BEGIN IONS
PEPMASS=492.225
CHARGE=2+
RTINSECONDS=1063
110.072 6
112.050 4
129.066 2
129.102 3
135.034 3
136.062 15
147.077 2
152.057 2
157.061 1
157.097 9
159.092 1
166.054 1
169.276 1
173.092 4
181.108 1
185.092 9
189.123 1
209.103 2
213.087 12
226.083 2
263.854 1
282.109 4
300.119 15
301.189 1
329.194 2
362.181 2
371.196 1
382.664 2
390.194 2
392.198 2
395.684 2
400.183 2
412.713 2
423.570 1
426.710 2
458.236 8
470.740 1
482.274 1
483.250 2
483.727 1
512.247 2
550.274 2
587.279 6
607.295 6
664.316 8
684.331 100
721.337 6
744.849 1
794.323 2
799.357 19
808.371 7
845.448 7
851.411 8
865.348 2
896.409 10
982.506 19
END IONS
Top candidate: SPDPEERPG
Certainty: 0.99
Theoretical neutral mass: 982.4356 Da; Matched intensity: 59%; Precursor neutral mass: 982.435 Da
Ions assigned:
  173.09 y2
  329.19 y3
  458.24 y4
  587.28 y5
  684.33 y6
  799.36 y7
  400.18 y7++
  896.41 y8
  185.09 b2
  300.12 b3
  282.11 b3-H2O
  157.10 a2
  213.09 PD internal
  512.25 PEER internal

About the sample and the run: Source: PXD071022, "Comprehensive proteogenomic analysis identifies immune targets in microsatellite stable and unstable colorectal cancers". Species of origin: Homo sapiens. Proteolytic digestion was not part of the sample preparation. The mass spectrometer used for acquisition was Orbitrap Ascend.